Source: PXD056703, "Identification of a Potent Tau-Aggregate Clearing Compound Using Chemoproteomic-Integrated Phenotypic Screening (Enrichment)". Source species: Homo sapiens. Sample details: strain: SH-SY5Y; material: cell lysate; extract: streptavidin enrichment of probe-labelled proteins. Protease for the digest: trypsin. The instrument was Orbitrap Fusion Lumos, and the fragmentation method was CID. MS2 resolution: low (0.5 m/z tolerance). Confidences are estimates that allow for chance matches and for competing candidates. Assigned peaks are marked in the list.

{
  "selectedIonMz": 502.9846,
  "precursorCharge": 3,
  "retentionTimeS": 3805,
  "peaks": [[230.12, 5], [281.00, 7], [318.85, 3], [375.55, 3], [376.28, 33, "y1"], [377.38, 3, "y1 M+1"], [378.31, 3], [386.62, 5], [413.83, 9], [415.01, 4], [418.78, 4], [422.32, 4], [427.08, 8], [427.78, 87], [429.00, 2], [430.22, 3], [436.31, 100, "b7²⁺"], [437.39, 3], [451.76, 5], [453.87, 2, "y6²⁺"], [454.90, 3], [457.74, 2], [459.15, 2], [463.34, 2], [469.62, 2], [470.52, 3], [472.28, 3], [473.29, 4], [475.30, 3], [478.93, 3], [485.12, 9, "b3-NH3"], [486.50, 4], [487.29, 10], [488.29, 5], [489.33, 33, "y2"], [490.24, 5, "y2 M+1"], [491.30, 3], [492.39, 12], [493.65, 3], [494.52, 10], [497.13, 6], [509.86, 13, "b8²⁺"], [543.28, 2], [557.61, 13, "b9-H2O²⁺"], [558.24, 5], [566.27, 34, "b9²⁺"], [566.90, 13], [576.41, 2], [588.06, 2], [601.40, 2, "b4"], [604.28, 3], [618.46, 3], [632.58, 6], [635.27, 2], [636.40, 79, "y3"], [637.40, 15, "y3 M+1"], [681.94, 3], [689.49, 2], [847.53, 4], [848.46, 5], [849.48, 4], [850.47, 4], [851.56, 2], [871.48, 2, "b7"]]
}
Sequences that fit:
#1 (tmt)-KSGVGNVFIK(tmt) [50%]
#2 K(tmt)SGVGNVFIK(tmt) [30%]
#3 something unlisted [20%]
Precursor neutral mass: 1505.932 Da